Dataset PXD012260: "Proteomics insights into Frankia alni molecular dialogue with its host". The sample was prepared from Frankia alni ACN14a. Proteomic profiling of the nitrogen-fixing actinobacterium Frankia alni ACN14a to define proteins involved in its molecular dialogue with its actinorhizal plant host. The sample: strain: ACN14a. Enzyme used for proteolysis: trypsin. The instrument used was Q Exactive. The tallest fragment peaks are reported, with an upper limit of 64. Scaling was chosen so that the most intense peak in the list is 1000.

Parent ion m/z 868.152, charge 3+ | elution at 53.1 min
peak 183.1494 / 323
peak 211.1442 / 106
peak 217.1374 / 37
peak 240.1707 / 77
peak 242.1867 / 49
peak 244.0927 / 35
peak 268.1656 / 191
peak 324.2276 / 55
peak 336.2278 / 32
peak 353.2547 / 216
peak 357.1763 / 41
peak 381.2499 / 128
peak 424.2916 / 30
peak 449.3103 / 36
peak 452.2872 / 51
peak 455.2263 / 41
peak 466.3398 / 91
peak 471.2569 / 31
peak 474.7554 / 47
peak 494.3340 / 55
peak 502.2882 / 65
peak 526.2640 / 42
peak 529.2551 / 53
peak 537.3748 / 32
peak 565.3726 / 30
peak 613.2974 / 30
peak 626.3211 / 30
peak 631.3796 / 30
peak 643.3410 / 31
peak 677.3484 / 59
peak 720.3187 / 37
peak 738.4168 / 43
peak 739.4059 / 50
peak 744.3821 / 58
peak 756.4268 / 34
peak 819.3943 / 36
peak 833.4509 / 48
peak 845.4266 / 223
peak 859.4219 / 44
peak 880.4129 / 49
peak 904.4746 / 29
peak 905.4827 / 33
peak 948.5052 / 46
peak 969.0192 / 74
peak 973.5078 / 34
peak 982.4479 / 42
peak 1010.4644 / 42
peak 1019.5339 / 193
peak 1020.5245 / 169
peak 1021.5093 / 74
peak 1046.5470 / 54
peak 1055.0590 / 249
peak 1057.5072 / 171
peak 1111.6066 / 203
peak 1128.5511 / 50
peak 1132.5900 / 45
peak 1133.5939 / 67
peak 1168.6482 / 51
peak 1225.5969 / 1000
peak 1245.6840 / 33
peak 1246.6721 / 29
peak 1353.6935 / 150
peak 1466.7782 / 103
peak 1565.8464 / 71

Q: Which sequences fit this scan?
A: LGPILATGNTVVLKPAPDTPWNATR [0.98]

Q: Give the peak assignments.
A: 183.1494 int. PI-CO, 211.1442 int. PI, 240.1707 a3, 242.1867 int. LK, 268.1656 b3, 324.2276 int. PIL, 353.2547 a4, 381.2499 b4, 466.3398 a5, 494.3340 b5, 529.2551 y9^2, 537.3748 a6, 565.3726 b6, 613.2974 y11^2, 677.3484 y12^2, 744.3821 y6, 845.4266 y7, 969.0192 y18^2, 1019.5339 y19^2, 1046.5470 y20-NH3^2, 1055.0590 y20^2, 1057.5072 y9, 1111.6066 y21^2, 1128.5511 y10, 1225.5969 y11, 1353.6935 y12, 1466.7782 y13, 1565.8464 y14